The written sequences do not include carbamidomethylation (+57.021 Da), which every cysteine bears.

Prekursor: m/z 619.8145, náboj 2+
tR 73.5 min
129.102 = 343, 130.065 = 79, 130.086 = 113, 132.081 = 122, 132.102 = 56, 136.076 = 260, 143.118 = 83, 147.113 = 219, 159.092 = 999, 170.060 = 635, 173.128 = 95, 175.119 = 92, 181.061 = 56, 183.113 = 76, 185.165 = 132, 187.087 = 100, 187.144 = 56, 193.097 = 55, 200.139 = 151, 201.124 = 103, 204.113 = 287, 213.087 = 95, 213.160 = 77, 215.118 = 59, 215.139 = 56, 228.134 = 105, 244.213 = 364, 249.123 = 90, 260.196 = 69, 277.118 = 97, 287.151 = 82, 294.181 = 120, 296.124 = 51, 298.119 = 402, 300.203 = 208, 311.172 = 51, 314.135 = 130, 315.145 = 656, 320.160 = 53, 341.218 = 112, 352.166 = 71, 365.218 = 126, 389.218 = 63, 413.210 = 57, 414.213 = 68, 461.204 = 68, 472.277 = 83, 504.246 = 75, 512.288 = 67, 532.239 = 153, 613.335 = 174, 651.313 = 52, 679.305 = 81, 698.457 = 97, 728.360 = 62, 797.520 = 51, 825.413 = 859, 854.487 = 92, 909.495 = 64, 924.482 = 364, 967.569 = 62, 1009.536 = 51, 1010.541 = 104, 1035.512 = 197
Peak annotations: {"immonium W": 159.092, "y7": 825.413, "b2": 315.145, "b2-NH3": 298.119, "y8": 924.482, "y1-H2O": 129.102, "y1": 147.113, "y9-NH3": 1035.512, "y5": 613.335, "internal PDTFA": 532.239, "internal QV-CO": 200.139, "internal PDT": 314.135, "y3": 365.218, "y2": 294.181, "y1-NH3": 130.086, "internal QV": 228.134, "internal PD": 213.087, "internal TF": 249.123, "a2": 287.151, "internal PDTFAF": 679.305, "internal PDTF": 461.204, "b3": 414.213, "y4": 512.288, "y6": 728.360, "y7^2+": 413.210, "internal TFA": 320.160, "internal PDT-H2O": 296.124}
Candidate sequences:
- WQVPDTFAFK | high, 99%
Theoretical neutral mass: 1237.6132 Da | Matched intensity: 58% | Backbone bonds with an ion: 8 of 9 | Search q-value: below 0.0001 | Precursor neutral mass: 1237.614 Da

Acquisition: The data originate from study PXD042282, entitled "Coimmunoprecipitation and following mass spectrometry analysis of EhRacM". The sample derives from Entamoeba histolytica HM-1:IMSS. Experimental condition: strain: HM-1:IMSS; material: trophozoites; genotype: empty vector (pEhEx-HA mock); treatment: DSP crosslinking; medium: BIS medium; extract: anti-HA co-immunoprecipitation eluate. Cleavage enzyme: trypsin. For these measurements the instrument was Orbitrap Fusion Lumos.